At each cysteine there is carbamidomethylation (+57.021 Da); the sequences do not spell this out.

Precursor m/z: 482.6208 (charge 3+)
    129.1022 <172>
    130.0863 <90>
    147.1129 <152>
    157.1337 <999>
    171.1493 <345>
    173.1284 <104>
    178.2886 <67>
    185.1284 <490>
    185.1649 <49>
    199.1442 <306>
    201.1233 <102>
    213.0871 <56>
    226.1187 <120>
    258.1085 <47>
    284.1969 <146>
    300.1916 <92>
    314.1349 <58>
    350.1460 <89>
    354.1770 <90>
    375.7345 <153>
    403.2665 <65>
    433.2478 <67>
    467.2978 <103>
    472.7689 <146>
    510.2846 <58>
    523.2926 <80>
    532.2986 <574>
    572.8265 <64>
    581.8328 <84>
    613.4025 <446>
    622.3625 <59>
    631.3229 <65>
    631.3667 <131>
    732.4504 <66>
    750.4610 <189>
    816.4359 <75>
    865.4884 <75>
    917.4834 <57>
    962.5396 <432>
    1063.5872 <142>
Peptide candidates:
1. AIVVTPDHPLAGKK: 99%
Modified residues: none | Elemental formula: C66H112N18O18 | Mass error: +0.3 ppm | Bonds covered: 9 of 13 | Protein: HTH-type transcriptional regulator CysB (cysB, P0A9F5) | Residues: 169-182 | Protein's organism: Escherichia coli | Neutral mass: 1444.841 Da | Residues whose order the peaks leave open: A1-I2, P9-L10, A11-K13
Annotation: 129.1022 (y1-18) | 130.0863 (y1-17) | 147.1129 (y1) | 157.1337 (a2) | 171.1493 (int(VV-28)) | 173.1284 (int(VT-28)) | 185.1284 (b2) | 199.1442 (int(VV)) | 201.1233 (int(VT)) | 213.0871 (int(PD)) | 284.1969 (b3) | 300.1916 (int(VVT)) | 314.1349 (int(TPD)) | 350.1460 (int(PDH)) | 375.7345 (y7^2) | 403.2665 (y4) | 433.2478 (y8^2) | 467.2978 (int(PLAGK)) | 472.7689 (y9-18^2) | 523.2926 (y10-18^2) | 532.2986 (y10^2) | 572.8265 (y11-18^2) | 581.8328 (y11^2) | 613.4025 (y6) | 622.3625 (y12-18^2) | 631.3229 (int(PDHPLA)) | 631.3667 (y12^2) | 750.4610 (y7) | 865.4884 (y8) | 962.5396 (y9) | 1063.5872 (y10)

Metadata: organism=Escherichia coli. The study develops and validates false-discovery-rate estimation for protein-protein interactions identified by crosslinking mass spectrometry in E. coli. In this dataset, complexes affinity-purified from E. coli K12 strains with endogenously SPA-tagged RpoB, NusG or YacL were crosslinked with the photoactivatable crosslinker sulfo-SDA. Crosslinked peptides were separated by size exclusion and acquired per fraction in duplicate injections to map the binding site of YacL on RNA polymerase. The sample was digested using trypsin. Which instrument? Orbitrap Fusion Lumos.